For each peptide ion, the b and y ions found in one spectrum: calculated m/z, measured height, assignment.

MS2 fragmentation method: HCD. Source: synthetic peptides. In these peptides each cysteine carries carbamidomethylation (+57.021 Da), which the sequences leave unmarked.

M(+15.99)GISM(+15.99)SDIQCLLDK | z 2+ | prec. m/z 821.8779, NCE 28
'147.113' '12' <y1+>
'205.064' '34' <b2+>
'262.140' '31' <y2+>
'318.148' '100' <b3+>
'375.224' '25' <y3+>
'405.180' '10' <b4+>
'488.308' '14' <y4+>
'552.216' '7' <b5+>
'619.791' '3' <y10++>
'639.248' '2' <b6+>
'648.339' '31' <y5+>
'663.307' '15' <y11++>
'719.849' '5' <y12++>
'748.360' '2' <y13++>
'754.275' '6' <b7+>
'776.397' '29' <y6+>
'867.359' '8' <b8+>
'889.481' '18' <y7+>
'995.417' '5' <b9+>
'1004.508' '19' <y8+>
'1091.540' '46' <y9+>
'1155.448' '3' <b10+>
'1238.576' '21' <y10+>
'1268.532' '4' <b11+>
'1325.608' '77' <y11+>
'1381.616' '3' <b12+>
'1438.692' '3' <y12+>
'1495.713' '2' <y13+>
'1496.643' '3' <b13+>

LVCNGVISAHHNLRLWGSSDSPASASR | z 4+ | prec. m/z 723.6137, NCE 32
'175.119' '15' <y1+>
'213.160' '48' <b2+>
'294.659' '19' <y6++>
'333.188' '3' <y3+>
'338.175' '3' <y7++>
'373.190' '14' <b3+>
'420.220' '22' <y4+>
'491.257' '11' <y5+>
'544.255' '8' <b5+>
'588.310' '21' <y6+>
'614.306' '6' <y17+++>
'624.333' '2' <b16+++>
'659.993' '13' <y18+++>
'675.342' '33' <y7+>
'683.672' '3' <y19+++>
'701.362' '3' <b19+++>
'708.364' '2' <b13++>
'712.682' '18' <y20+++>
'738.863' '5' <y14++>
'750.377' '33' <y21+++>
'783.400' '13' <y22+++>
'790.369' '3' <y8+>
'795.405' '7' <y15++>
'802.407' '41' <y23+++>
'840.421' '40' <y24+++>
'852.427' '18' <y16++>
'877.401' '3' <y9+>
'877.435' '3' <b25+++>
'893.765' '100' <y25+++>
'920.956' '29' <y17++>
'926.788' '12' <y26+++>
'989.486' '22' <y18++>
'1021.454' '7' <y11+>
'1025.004' '11' <y19++>
'1068.520' '37' <y20++>
'1125.062' '30' <y21++>
'1203.107' '7' <y23++>

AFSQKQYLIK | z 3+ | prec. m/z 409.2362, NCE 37
'147.113' '100' <y1+>
'219.113' '17' <b2+>
'260.197' '45' <y2+>
'373.281' '13' <y3+>
'504.298' '3' <y8++>
'536.344' '20' <y4+>
'664.403' '13' <y5+>
'690.357' '2' <b6+>
'792.498' '22' <y6+>

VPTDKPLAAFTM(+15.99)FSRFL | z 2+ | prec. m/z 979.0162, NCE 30
'197.128' '17' <b2+>
'298.176' '12' <b3+>
'413.203' '30' <b4+>
'435.271' '3' <y3+>
'522.303' '5' <y4+>
'541.298' '69' <b5+>
'638.351' '2' <b6+>
'669.372' '4' <y5+>
'708.871' '4' <y12++>
'751.435' '7' <b7+>
'772.918' '25' <y13++>
'816.407' '4' <y6+>
'822.472' '12' <b8+>
'830.432' '9' <y14++>
'839.935' '8' <b15++>
'880.956' '6' <y15++>
'893.509' '7' <b9+>
'913.469' '6' <b16++>
'917.455' '7' <y7+>
'929.482' '52' <y16++>
'1040.578' '4' <b10+>
'1064.523' '10' <y8+>
'1135.560' '22' <y9+>
'1206.598' '13' <y10+>
'1319.682' '7' <y11+>
'1416.734' '100' <y12+>
'1544.829' '7' <y13+>
'1659.856' '3' <y14+>
'1760.904' '4' <y15+>

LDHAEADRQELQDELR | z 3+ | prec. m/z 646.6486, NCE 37
'175.119' '20' <y1+>
'229.118' '3' <b2+>
'288.203' '34' <y2+>
'366.177' '22' <b3+>
'417.246' '22' <y3+>
'437.214' '3' <b4+>
'532.273' '6' <y4+>
'566.257' '3' <b5+>
'583.265' '3' <b10++>
'593.812' '24' <y9++>
'639.807' '1' <b11++>
'651.326' '5' <y10++>
'660.331' '8' <y5+>
'686.844' '22' <y11++>
'751.366' '46' <y12++>
'761.350' '3' <b13++>
'773.415' '11' <y6+>
'786.884' '100' <y13++>
'855.414' '16' <y14++>
'902.458' '7' <y7+>
'912.927' '7' <y15++>
'1030.516' '5' <y8+>

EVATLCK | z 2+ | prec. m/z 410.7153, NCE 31
'147.113' '32' <y1+>
'229.118' '8' <b2+>
'296.660' '5' <y5++>
'307.143' '100' <y2+>
'420.228' '53' <y3+>
'514.287' '7' <b5+>
'521.275' '52' <y4+>
'592.312' '79' <y5+>

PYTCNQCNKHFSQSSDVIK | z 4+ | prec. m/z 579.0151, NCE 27
'147.113' '36' <y1+>
'260.197' '10' <y2+>
'261.123' '17' <b2+>
'359.265' '18' <y3+>
'362.171' '6' <b3+>
'435.182' '8' <b10+++>
'474.292' '6' <y4+>
'484.205' '11' <b11+++>
'505.761' '7' <y9++>
'513.215' '17' <b12+++>
'522.202' '8' <b4+>
'555.901' '6' <b13+++>
'561.324' '8' <y5+>
'636.245' '7' <b5+>
'648.356' '36' <y6+>
'651.297' '18' <y16+++>
'652.265' '53' <b16+++>
'652.269' '53' <b10++>
'684.979' '100' <y17+++>
'695.360' '12' <y12++>
'725.803' '5' <b11++>
'739.333' '76' <y18+++>
'769.319' '4' <b12++>
'775.375' '22' <y13++>
'776.415' '21' <y7+>
'863.447' '28' <y8+>
'896.426' '15' <y15++>
'976.441' '6' <y16++>
'977.894' '34' <b16++>
'1010.515' '7' <y9+>
'1027.428' '17' <b17++>

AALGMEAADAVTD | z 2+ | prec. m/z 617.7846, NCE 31
'134.045' '25' <y1+>
'143.081' '100' <b2+>
'235.092' '53' <y2+>
'256.166' '52' <b3+>
'313.187' '63' <b4+>
'405.198' '6' <y4+>
'444.228' '20' <b5+>
'520.225' '9' <y5+>
'591.262' '6' <y6+>
'662.299' '10' <y7+>
'715.344' '8' <b8+>
'791.342' '14' <y8+>
'830.371' '14' <b9+>
'901.408' '10' <b10+>
'922.382' '7' <y9+>
'979.404' '21' <y10+>
'1000.477' '11' <b11+>

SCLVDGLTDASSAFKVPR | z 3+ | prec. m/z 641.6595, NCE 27
'175.119' '2' <y1+>
'248.070' '59' <b2+>
'272.172' '10' <y2+>
'361.154' '41' <b3+>
'371.240' '6' <y3+>
'446.256' '1' <y8++>
'460.222' '9' <b4+>
'481.775' '4' <y9++>
'499.335' '3' <y4+>
'539.288' '4' <y10++>
'575.249' '3' <b5+>
'589.812' '18' <y11++>
'646.354' '6' <y12++>
'646.404' '3' <y5+>
'674.865' '39' <y13++>
'717.441' '3' <y6+>
'732.378' '100' <y14++>
'781.912' '92' <y15++>
'804.473' '5' <y7+>
'838.454' '78' <y16++>
'891.505' '9' <y8+>
'962.542' '6' <y9+>
'1077.569' '7' <y10+>
'1178.616' '8' <y11+>
'1463.749' '1' <y14+>

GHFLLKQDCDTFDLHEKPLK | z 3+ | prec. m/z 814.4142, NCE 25
'147.113' '18' <y1+>
'195.088' '66' <b2+>
'342.156' '45' <b3+>
'357.250' '43' <y3+>
'376.227' '12' <y6++>
'432.769' '14' <y7++>
'455.240' '37' <b4+>
'485.345' '23' <y4+>
'490.282' '8' <y8++>
'568.324' '38' <b5+>
'607.785' '14' <b10++>
'614.340' '44' <y10++>
'614.387' '9' <y5+>
'658.309' '8' <b11++>
'696.419' '7' <b6+>
'731.843' '5' <b12++>
'751.446' '27' <y6+>
'751.869' '28' <y12++>
'789.356' '29' <b13++>
'809.383' '21' <y13++>
'824.478' '8' <b7+>
'845.898' '22' <b14++>
'864.530' '24' <y7+>
'873.412' '29' <y14++>
'914.428' '24' <b15++>
'937.459' '44' <y15++>
'939.505' '17' <b8+>
'978.949' '32' <b16++>
'979.557' '17' <y8+>
'994.001' '55' <y16++>
'1042.997' '52' <b17++>
'1050.543' '65' <y17++>
'1124.078' '100' <y18++>
'1126.625' '8' <y9+>
'1148.065' '26' <b19++>
'1214.562' '25' <b10+>
'1617.758' '7' <y13+>

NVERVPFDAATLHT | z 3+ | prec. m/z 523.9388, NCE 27
'120.066' '31' <y1+>
'214.119' '29' <b2+>
'250.135' '8' <b4++>
'257.124' '41' <y2+>
'271.650' '3' <y5++>
'299.669' '8' <b5++>
'307.169' '4' <y6++>
'343.161' '3' <b3+>
'348.195' '28' <b6++>
'364.682' '4' <y7++>
'370.208' '16' <y3+>
'421.730' '5' <b7++>
'471.256' '44' <y4+>
'479.243' '18' <b8++>
'486.743' '22' <y9++>
'499.262' '17' <b4+>
'514.762' '17' <b9++>
'536.277' '6' <y10++>
'542.293' '53' <y5+>
'598.331' '35' <b5+>
'613.330' '42' <y6+>
'614.328' '28' <y11++>
'678.849' '100' <y12++>
'728.357' '62' <y7+>
'842.452' '7' <b7+>
'875.426' '12' <y8+>
'957.479' '10' <b8+>
'972.479' '6' <y9+>

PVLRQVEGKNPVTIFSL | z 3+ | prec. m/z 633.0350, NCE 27
'132.102' '37' <y1+>
'197.128' '13' <b2+>
'219.134' '100' <y2+>
'297.690' '2' <b5++>
'310.213' '2' <b3+>
'347.224' '3' <b6++>
'366.202' '23' <y3+>
'411.745' '4' <b7++>
'440.256' '3' <b8++>
'466.314' '4' <b4+>
'479.286' '1' <y4+>
'504.303' '6' <b9++>
'561.325' '10' <b10++>
'580.334' '4' <y5+>
'594.372' '3' <b5+>
'609.851' '5' <b11++>
'659.385' '20' <b12++>
'679.403' '1' <y6+>
'693.441' '13' <b6+>
'709.909' '40' <b13++>
'766.451' '81' <b14++>
'776.455' '6' <y7+>
'822.483' '20' <b7+>
'839.986' '31' <b15++>
'850.988' '4' <y15++>
'879.505' '5' <b8+>
'883.502' '15' <b16++>
'1007.600' '6' <b9+>
'1121.643' '8' <b10+>
'1317.764' '3' <b12+>